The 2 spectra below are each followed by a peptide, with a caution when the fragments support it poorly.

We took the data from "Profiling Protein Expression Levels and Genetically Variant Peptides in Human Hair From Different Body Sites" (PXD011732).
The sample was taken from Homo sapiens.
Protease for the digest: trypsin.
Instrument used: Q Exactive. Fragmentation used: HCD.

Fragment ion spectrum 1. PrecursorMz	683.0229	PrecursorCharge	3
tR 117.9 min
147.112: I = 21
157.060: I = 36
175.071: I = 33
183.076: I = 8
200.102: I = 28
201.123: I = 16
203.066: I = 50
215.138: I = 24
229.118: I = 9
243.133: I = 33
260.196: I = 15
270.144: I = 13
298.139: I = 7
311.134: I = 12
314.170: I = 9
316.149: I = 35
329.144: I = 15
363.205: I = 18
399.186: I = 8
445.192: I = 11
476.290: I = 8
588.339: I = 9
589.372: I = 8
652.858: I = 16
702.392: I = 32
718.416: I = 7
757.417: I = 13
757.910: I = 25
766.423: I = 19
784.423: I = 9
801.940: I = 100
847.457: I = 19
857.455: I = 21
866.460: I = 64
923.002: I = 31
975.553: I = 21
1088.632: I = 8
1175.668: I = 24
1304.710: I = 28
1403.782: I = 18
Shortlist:
* SDLEAQVESLKEELLCLK [low]
* SDLEAQVESLKEELICLK [low]
Observed mass: 2046.047 Da
Assigned peaks (first sequence): y1+ 147.11; y2+ 260.20; y3+ 363.21; y4+ 476.29; y5+ 589.37; y6+ 718.42; y7+ 847.46; y8+ 975.55; y9+ 1088.63; y10+ 1175.67; y10++ 588.34; y11+ 1304.71; y11++ 652.86; y12+ 1403.78; y12++ 702.39; y13++ 766.42; y14++ 801.94; y15++ 866.46; y16++ 923.00; b2+ 203.07; b3+ 316.15; b4+ 445.19; y13-H2O++ 757.42; y13-NH3++ 757.91; y15-H2O++ 857.46; b3-H2O+ 298.14; a2+ 175.07; internal AQ 200.10; internal SL 201.12; internal LE-CO 215.14; internal DL 229.12; internal LE 243.13; internal EAQ-H2O 311.13; internal LEA 314.17; internal EAQ 329.14

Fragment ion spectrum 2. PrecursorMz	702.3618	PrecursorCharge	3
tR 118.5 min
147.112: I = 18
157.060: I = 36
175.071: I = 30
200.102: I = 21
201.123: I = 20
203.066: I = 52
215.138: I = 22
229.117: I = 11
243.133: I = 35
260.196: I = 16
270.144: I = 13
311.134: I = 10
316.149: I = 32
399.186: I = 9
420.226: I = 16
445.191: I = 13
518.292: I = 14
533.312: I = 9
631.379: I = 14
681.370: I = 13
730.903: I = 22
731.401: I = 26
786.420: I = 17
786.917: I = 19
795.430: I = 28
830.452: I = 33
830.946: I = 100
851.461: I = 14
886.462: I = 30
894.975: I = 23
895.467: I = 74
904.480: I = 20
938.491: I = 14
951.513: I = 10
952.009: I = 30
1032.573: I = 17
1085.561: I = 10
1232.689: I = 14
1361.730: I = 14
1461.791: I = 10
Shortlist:
* SDLEAQ(deam)VESLKEELLC(cam)LK [low]
* SDLEAQ(deam)VESLKEELIC(cam)LK [low]
* SDLEAQVESLKEELLC(cam)LK picked at isotope +1 [very low]
Observed mass: 2104.064 Da
Assigned peaks (first sequence): y1+ 147.11; y2+ 260.20; y3+ 420.23; y4+ 533.31; y7+ 904.48; y8+ 1032.57; y10+ 1232.69; y11+ 1361.73; y11++ 681.37; y12++ 730.90; y13++ 795.43; y14++ 830.95; y15++ 895.47; y16++ 952.01; b2+ 203.07; b3+ 316.15; b4+ 445.19; y7-H2O+ 886.46; y13-H2O++ 786.42; y13-NH3++ 786.92; a2+ 175.07; internal SL 201.12; internal LE-CO 215.14; internal DL 229.12; internal LE 243.13; y12++ isotope 731.40